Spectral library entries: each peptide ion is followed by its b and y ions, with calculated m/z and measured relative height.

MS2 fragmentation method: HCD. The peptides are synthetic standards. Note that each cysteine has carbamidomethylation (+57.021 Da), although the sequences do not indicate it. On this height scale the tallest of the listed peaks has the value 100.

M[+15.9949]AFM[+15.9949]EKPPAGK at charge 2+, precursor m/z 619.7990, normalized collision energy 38
147.113: 6 "y1+"
204.134: 17 "y2+"
219.080: 24 "b2+"
275.171: 5 "y3+"
366.148: 15 "b3+"
372.224: 19 "y4+"
437.229: 3 "y8++"
469.277: 100 "y5+"
510.763: 5 "y9++"
513.184: 2 "b4+"
546.281: 2 "y10++"
597.372: 11 "y6+"
726.414: 10 "y7+"
873.450: 6 "y8+"
1020.518: 3 "y9+"

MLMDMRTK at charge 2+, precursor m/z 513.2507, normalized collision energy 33
147.113: 26 "y1+"
245.132: 43 "b2+"
248.160: 3 "y2+"
325.668: 1 "y5++"
376.172: 2 "b3+"
391.188: 14 "y6++"
404.262: 5 "y3+"
447.730: 20 "y7++"
491.199: 2 "b4+"
535.302: 68 "y4+"
650.329: 43 "y5+"
778.341: 2 "b6+"
781.370: 100 "y6+"
894.454: 31 "y7+"

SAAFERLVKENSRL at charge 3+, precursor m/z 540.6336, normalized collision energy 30
132.102: 2 "y1+"
159.076: 38 "b2+"
230.114: 10 "b3+"
331.666: 1 "b6++"
373.711: 7 "y6++"
375.235: 2 "y3+"
388.208: 1 "b7++"
423.246: 1 "y7++"
489.278: 8 "y4+"
557.838: 7 "y9++"
566.311: 4 "b10++"
618.321: 16 "y5+"
622.359: 15 "y10++"
662.326: 3 "b6+"
695.894: 42 "y11++"
731.412: 100 "y12++"
746.416: 12 "y6+"
766.931: 11 "y13++"
775.410: 5 "b7+"
845.484: 2 "y7+"
874.478: 6 "b8+"

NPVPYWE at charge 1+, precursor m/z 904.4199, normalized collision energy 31
212.103: 36 "b2+"
311.171: 80 "b3+"
334.140: 95 "y2+"
408.224: 5 "b4+"
497.203: 13 "y3+"
594.256: 100 "y4+"
693.324: 6 "y5+"

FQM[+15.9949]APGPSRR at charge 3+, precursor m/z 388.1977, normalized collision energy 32
175.119: 22 "y1+"
258.156: 5 "y4++"
276.134: 13 "b2+"
286.667: 7 "y5++"
335.193: 100 "y6++"
370.712: 53 "y7++"
423.170: 2 "b3+"
444.229: 38 "y8++"
508.259: 14 "y9++"
515.305: 3 "y4+"
572.326: 7 "y5+"
669.379: 13 "y6+"
740.416: 3 "y7+"

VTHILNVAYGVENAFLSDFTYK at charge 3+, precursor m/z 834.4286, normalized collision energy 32
147.113: 18 "y1+"
201.123: 7 "b2+"
310.176: 36 "y2+"
338.182: 50 "b3+"
339.700: 4 "b6++"
389.235: 10 "b7++"
411.224: 39 "y3+"
424.753: 9 "b8++"
451.266: 41 "b4+"
506.285: 5 "b9++"
534.795: 18 "b10++"
558.292: 43 "y4+"
564.350: 27 "b5+"
584.330: 3 "b11++"
648.851: 4 "b12++"
673.319: 29 "y5+"
678.393: 52 "b6+"
705.872: 2 "b13++"
741.391: 23 "b14++"
760.351: 98 "y6+"
777.462: 81 "b7+"
848.499: 82 "b8+"
873.435: 89 "y7+"
1011.562: 22 "b9+"
1020.504: 100 "y8+"
1068.584: 77 "b10+"
1091.541: 32 "y9+"
1167.652: 13 "b11+"
1205.584: 34 "y10+"
1296.695: 7 "b12+"
1334.626: 25 "y11+"
1433.695: 2 "y12+"
1481.775: 2 "b14+"
1490.716: 7 "y13+"
1628.843: 2 "b15+"
1653.780: 2 "y14+"

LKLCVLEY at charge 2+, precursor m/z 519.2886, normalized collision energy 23
182.081: 100 "y1+"
242.186: 15 "b2+"
311.124: 16 "y2+"
355.270: 3 "b3+"
364.230: 3 "b6++"
424.208: 9 "y3+"
428.752: 14 "b7++"
515.301: 7 "b4+"
523.276: 4 "y4+"
614.369: 23 "b5+"
683.307: 3 "y5+"
727.453: 44 "b6+"
796.391: 8 "y6+"
856.496: 91 "b7+"
924.486: 6 "y7+"